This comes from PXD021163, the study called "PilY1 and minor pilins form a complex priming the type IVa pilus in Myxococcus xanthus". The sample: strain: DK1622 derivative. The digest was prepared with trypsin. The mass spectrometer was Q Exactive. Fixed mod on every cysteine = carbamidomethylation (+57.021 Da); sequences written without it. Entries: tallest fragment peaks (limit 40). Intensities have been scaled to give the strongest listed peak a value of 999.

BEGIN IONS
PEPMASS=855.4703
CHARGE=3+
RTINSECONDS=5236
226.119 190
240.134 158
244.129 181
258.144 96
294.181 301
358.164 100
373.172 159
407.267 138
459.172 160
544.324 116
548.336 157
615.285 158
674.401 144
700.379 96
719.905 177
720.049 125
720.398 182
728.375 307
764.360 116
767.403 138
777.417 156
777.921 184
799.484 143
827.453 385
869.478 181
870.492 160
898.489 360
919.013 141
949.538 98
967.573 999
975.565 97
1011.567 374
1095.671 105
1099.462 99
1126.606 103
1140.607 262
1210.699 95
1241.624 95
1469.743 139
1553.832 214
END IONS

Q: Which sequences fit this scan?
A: KEDLEIVAIN[+0.9840]DLDKPAALAHLFK (almost certain)

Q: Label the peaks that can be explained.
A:
| m/z | ion |
|---|---|
| 240.134 | b2-H2O |
| 244.129 | internal DK |
| 258.144 | b2 |
| 294.181 | y2 |
| 358.164 | internal EDL |
| 373.172 | b3 |
| 407.267 | y3 |
| 459.172 | internal N[+0.9840]DLD |
| 544.324 | y4 |
| 548.336 | y10++ |
| 719.905 | y13++ |
| 728.375 | b6 |
| 777.417 | y14++ |
| 777.921 | y14++ iso1 |
| 799.484 | y7 |
| 827.453 | b7 |
| 869.478 | y16++ |
| 870.492 | a8 |
| 898.489 | b8 |
| 919.013 | y17++ |
| 967.573 | y9 |
| 975.565 | y18++ |
| 1011.567 | b9 |
| 1095.671 | y10 |
| 1126.606 | b10 |
| 1210.699 | y11 |
| 1241.624 | b11 |
| 1469.743 | b13 |
| 1553.832 | y14 |

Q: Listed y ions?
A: y2, y3, y4, y7, y9, y10, y11, y13, y14, y16, y17 and y18.